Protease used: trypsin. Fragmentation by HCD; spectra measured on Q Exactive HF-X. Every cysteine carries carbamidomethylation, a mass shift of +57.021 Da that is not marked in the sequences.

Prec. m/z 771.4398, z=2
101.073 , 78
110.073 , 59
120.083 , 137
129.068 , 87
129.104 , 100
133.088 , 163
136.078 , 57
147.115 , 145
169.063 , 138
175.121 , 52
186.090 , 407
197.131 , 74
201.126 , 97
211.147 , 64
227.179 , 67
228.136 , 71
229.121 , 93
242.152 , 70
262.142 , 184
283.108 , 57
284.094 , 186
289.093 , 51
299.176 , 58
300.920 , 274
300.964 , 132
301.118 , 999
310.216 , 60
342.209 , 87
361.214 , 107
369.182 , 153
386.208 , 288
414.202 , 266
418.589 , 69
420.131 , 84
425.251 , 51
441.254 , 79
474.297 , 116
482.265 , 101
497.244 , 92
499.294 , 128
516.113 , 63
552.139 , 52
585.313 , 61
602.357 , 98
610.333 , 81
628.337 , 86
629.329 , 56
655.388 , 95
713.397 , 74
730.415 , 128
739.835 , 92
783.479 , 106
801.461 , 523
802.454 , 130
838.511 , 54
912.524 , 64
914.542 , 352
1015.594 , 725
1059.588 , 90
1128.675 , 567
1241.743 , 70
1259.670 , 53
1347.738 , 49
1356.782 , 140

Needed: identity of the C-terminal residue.
Lysine, K.

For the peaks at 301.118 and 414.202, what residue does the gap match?
Gap: 113.084 | Match: leucine or isoleucine (L/I) | Residue mass: 113.084

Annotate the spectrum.
101.073 [Imm-Q], 129.104 [y1-H2O], 147.115 [y1], 169.063 [b2-NH3], 186.090 [b2], 201.126 [DI-CO internal], 227.179 [IL internal], 229.121 [DI internal], 242.152 [QL internal], 262.142 [y2], 283.108 [b3-H2O], 284.094 [b3-NH3], 301.118 [b3], 342.209 [DIL internal], 361.214 [y3], 386.208 [a4], 414.202 [b4], 441.254 [LAQQ internal], 474.297 [y4], 499.294 [y9-H2O++], 602.357 [y5], 610.333 [b6-H2O], 628.337 [b6], 713.397 [y6-NH3], 730.415 [y6], 801.461 [y7], 914.542 [y8], 1015.594 [y9], 1128.675 [y10], 1241.743 [y11], 1356.782 [y12]

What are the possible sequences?
GQDILTLAQQLVDK
Match probability: 99%

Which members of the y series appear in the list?
y1, y2, y3, y4, y5, y6, y7, y8, y9, y10, y11 and y12.